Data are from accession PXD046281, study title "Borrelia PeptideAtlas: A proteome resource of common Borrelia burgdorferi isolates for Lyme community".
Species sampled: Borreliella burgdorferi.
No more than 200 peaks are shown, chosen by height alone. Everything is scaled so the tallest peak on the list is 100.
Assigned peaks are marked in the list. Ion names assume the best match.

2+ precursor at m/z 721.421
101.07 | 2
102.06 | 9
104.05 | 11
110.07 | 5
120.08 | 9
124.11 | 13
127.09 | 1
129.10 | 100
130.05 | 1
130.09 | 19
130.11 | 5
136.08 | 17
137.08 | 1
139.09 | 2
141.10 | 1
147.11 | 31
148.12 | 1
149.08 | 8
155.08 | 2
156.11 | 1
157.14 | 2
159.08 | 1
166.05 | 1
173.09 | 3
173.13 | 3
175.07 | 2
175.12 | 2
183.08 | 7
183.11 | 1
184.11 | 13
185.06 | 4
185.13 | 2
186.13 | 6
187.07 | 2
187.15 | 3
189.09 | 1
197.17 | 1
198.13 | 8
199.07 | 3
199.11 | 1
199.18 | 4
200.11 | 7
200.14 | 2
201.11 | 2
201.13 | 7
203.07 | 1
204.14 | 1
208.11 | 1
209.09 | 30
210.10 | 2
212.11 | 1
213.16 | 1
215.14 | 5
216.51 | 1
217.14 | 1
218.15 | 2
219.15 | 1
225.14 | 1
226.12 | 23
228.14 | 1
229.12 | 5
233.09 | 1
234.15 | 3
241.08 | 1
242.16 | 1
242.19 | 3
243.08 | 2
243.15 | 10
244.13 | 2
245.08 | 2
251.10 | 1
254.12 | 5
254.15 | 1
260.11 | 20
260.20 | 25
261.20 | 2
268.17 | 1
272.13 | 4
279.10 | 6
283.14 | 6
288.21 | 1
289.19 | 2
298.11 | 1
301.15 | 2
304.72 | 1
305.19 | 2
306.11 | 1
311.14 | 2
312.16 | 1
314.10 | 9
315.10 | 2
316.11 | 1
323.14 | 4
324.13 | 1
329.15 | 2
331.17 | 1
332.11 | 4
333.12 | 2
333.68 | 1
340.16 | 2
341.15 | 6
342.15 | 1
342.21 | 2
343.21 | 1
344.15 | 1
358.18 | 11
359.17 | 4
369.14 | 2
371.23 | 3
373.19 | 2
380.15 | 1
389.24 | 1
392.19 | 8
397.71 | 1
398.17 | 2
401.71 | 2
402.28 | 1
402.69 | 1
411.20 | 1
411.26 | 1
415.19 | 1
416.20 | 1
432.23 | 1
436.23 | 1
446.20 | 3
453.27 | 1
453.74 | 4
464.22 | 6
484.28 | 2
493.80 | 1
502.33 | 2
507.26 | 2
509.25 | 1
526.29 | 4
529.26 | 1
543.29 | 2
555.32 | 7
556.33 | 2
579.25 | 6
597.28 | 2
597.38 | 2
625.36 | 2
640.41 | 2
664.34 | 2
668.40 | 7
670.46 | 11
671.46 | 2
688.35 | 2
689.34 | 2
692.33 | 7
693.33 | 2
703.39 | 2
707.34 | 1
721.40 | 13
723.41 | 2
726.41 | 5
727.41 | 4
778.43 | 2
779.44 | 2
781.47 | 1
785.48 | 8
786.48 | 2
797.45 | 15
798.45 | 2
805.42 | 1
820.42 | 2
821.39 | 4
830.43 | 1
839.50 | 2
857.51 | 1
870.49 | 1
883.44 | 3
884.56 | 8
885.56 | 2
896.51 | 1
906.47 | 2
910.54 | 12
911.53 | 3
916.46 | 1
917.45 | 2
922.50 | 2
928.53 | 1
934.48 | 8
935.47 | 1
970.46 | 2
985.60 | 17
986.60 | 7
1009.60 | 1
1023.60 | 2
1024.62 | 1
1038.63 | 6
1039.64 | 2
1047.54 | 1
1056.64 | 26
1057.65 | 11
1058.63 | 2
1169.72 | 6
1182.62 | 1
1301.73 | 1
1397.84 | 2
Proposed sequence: no confident match